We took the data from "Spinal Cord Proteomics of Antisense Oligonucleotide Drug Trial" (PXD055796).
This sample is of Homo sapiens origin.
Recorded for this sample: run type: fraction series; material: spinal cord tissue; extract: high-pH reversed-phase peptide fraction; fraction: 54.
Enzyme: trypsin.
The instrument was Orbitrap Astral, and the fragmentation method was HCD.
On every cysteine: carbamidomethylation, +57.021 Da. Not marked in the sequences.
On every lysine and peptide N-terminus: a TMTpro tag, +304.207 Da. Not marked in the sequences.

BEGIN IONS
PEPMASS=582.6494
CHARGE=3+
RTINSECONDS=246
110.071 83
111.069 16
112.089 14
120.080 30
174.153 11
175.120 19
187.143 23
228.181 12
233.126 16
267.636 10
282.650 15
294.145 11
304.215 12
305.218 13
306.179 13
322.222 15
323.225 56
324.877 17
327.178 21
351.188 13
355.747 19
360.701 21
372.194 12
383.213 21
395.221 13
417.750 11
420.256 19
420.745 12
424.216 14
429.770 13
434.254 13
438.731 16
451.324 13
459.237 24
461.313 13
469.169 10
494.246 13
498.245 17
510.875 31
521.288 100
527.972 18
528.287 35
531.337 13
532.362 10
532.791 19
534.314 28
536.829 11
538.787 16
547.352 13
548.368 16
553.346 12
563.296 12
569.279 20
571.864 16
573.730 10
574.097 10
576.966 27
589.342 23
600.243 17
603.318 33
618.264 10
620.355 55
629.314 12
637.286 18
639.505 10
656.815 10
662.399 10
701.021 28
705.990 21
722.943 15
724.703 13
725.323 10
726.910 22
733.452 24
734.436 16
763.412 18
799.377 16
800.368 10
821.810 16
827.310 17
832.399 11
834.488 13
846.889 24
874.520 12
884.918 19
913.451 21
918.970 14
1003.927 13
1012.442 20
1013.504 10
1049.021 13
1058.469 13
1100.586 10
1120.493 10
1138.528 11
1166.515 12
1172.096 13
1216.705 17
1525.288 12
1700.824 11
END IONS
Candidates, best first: {"TDVITIETADHAR": "very strong, 99%"}
Formula: C68[13C]7H125N19[15N]2O26; Theoretical neutral mass: 1744.9280 Da; Error: -0.9 ppm; Explained intensity: 23%; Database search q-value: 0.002; Protein's organism: Homo sapiens; Cleavage: one end was not made by the enzyme
Peak labels:
175.12,y1+
383.21,y3+
498.25,y4+
569.28,y5+
799.38,y7+
1013.50,y9+
521.29,b2+
620.36,b3+
733.45,b4+
834.49,b5+
576.97,precursor-NH3+++
110.07,immonium H
305.22,tag ion